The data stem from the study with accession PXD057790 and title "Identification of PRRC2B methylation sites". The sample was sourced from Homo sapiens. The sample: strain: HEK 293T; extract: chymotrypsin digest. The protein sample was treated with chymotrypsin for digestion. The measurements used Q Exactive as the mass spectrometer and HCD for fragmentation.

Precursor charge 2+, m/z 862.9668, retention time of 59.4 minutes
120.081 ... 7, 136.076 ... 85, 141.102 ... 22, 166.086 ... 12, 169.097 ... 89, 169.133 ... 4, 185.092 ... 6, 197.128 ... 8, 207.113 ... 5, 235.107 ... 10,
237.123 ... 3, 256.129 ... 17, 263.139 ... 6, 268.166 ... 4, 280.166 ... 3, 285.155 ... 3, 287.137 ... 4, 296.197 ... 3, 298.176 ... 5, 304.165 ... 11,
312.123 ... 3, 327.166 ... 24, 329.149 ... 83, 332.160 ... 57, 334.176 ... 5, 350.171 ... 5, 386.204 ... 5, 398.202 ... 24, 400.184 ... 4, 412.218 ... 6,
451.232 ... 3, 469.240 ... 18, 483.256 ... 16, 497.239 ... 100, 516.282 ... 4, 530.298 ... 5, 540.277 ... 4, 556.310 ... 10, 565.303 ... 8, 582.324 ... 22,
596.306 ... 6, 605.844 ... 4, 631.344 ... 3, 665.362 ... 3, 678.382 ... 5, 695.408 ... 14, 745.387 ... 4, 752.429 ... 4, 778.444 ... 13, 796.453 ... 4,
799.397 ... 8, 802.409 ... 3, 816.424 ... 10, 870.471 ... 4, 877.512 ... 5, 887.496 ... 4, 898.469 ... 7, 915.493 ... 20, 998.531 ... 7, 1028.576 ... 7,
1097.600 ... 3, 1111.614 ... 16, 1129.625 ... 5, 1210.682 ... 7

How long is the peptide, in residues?
It contains 16 residues.

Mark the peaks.
166.086 is y1, 329.149 is y2, 400.184 is y3, 497.239 is y4, 596.306 is y5, 334.176 is b3, 530.298 is b5, 631.344 is b6, 745.387 is b7, 816.424 is b8, 915.493 is b9, 1028.576 is b10, 1129.625 is b11, 799.397 is b8-NH3, 898.469 is b9-NH3, 1111.614 is b11-H2O, 1210.682 is b12-H2O, 887.496 is a9, 141.102 is PA-CO internal, 169.097 is PA internal, 169.133 is PV-CO internal, 197.128 is PV internal, 207.113 is AY-CO internal, 235.107 is AY internal, 268.166 is VPA internal, 280.166 is PVT-H2O internal, 285.155 is NAV internal, 287.137 is TNA internal, 298.176 is PVT internal, 332.160 is PAY internal, 386.204 is VTNA internal, 412.218 is PVTN internal, 483.256 is PVTNA internal, 582.324 is PVTNAV internal, 120.081 is Imm-F, 136.076 is Imm-Y

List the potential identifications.
#1 LGYPVTNAVITVPAYF	99%

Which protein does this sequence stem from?
Heat shock 70 kDa protein 1A (HSPA1A, P0DMV8), residues 135 to 150.